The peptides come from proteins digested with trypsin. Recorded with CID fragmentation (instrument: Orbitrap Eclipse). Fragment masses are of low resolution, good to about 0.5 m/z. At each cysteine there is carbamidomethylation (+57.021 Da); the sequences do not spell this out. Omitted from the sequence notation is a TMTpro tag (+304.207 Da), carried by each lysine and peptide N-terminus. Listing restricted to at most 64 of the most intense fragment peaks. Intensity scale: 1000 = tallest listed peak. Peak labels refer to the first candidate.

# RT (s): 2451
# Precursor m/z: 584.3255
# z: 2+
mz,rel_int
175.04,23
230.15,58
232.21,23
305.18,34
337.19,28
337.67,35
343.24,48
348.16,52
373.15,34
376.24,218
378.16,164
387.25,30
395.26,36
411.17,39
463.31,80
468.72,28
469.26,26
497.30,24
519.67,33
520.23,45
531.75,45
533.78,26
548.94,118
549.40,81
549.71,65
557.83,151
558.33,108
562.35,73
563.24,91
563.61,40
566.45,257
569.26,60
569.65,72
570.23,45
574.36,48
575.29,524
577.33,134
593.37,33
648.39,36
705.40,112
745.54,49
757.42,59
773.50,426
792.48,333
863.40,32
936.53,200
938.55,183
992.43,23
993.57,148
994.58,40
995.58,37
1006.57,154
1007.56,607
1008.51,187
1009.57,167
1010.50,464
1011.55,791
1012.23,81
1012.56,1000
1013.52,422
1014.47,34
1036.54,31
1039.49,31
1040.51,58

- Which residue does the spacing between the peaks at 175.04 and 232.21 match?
  For a gap of 57.17, the match is glycine (G), with residue mass 57.02.

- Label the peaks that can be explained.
  175.04 (y1 +R) | 232.21 (y2 +G) | 395.26 (y3 +Y) | 648.39 (y6 +GPV) | 705.40 (y7 +G) | 792.48 (y8 +S) | 376.24 (b1 +A) | 463.31 (b2 +S) | 520.23 (b3 +G) | 577.33 (b4 +G) | 773.50 (b6 +PV) | 936.53 (b7 +Y) | 993.57 (b8 +G) | 378.16 (y3-NH3) | 574.36 (y5-NH3) | 549.40 (a4) | 575.29 (parent-H2O^2) | 994.58 (b8 iso1)

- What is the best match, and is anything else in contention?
    ASGGPVYGR, 0.99

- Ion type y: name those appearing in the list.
  y1, y2, y3, y6, y7 and y8.

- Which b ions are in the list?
  b1, b2, b3, b4, b6, b7 and b8.